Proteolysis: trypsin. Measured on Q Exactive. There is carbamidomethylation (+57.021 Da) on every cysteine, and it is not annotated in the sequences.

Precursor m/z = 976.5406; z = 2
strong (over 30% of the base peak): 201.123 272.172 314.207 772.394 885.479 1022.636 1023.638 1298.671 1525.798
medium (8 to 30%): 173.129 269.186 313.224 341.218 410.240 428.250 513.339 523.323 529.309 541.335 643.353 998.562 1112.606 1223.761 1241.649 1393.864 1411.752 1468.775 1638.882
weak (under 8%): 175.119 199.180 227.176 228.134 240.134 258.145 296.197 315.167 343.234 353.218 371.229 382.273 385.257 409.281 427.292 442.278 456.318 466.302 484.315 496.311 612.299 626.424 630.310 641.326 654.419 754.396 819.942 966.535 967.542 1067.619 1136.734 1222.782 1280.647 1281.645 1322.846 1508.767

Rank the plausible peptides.
* SLILGGIGENLIENSGLPR | firm

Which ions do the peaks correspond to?
m/z 173.129: a2
m/z 175.119: y1
m/z 199.180: int LI-CO
m/z 201.123: b2
m/z 227.176: int LI
m/z 228.134: int NL
m/z 240.134: int SGL-H2O
m/z 258.145: int SGL
m/z 272.172: y2
m/z 296.197: b3-H2O
m/z 314.207: b3
m/z 341.218: int NLI
m/z 385.257: y3
m/z 409.281: b4-H2O
m/z 427.292: b4
m/z 442.278: y4
m/z 456.318: a5
m/z 466.302: b5-H2O
m/z 484.315: b5
m/z 513.339: a6
m/z 523.323: b6-H2O
m/z 529.309: y5
m/z 541.335: b6
m/z 626.424: a7
m/z 641.326: y12-NH3++
m/z 643.353: y6
m/z 654.419: b7
m/z 772.394: y7
m/z 819.942: y16++
m/z 885.479: y8
m/z 967.542: p-H2O++
m/z 998.562: y9
m/z 1067.619: b11
m/z 1112.606: y10
m/z 1241.649: y11
m/z 1281.645: y12-NH3
m/z 1298.671: y12
m/z 1411.752: y13
m/z 1468.775: y14
m/z 1508.767: y15-NH3
m/z 1525.798: y15
m/z 1638.882: y16

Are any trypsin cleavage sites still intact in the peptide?
Missed sites: 0.

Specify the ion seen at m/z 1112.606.
m/z 1112.606 represents y10, namely the last 10 residues (NLIENSGLPR), charge 1+.

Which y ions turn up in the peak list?
y1, y2, y3, y4, y5, y6, y7, y8, y9, y10, y11, y12, y13, y14, y15 and y16.